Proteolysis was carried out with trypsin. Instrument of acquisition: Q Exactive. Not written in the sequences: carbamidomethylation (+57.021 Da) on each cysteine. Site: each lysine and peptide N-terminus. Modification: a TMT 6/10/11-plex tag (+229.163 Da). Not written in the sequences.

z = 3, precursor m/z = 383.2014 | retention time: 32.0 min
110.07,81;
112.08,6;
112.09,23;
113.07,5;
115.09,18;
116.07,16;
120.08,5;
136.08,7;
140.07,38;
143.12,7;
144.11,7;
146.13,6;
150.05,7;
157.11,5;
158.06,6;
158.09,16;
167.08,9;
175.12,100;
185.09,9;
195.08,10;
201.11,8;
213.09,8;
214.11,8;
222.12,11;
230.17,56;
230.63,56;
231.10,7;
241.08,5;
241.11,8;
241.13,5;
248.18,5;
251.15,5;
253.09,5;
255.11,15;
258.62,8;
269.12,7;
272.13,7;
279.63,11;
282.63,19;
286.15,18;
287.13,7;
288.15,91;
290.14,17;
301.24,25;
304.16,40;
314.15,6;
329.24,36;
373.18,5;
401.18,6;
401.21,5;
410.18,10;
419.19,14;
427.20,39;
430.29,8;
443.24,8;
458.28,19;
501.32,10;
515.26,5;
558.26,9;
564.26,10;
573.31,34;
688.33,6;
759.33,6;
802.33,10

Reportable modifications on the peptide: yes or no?
Yes, this peptide carries deamidation on N3.

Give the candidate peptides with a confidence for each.
1. VEN[+0.9840]DRER (99%)

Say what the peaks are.
175.12 is y1 +R; 304.16 is y2 +E; 230.63 is y3^2 +R; 288.15 is y4^2 +D; 410.18 is y6^2 +EN[+0.9840]; 329.24 is b1 +V; 458.28 is b2 +E; 573.31 is b3 +N[+0.9840]; 688.33 is b4 +D; 157.11 is y1-H2O; 158.09 is y1-NH3; 286.15 is y2-H2O; 287.13 is y2-NH3; 443.24 is y3-NH3; 222.12 is y3-NH3^2; 558.26 is y4-NH3; 279.63 is y4-NH3^2; 802.33 is y6-NH3; 401.18 is y6-H2O^2; 301.24 is a1; 430.29 is a2; 272.13 is int. DR; 112.09 is Imm-R-NH3; 230.17 is tag ion

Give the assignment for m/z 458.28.
m/z: 458.28 | Ion: b2 | Description: the first 2 residues (VE), charge 1+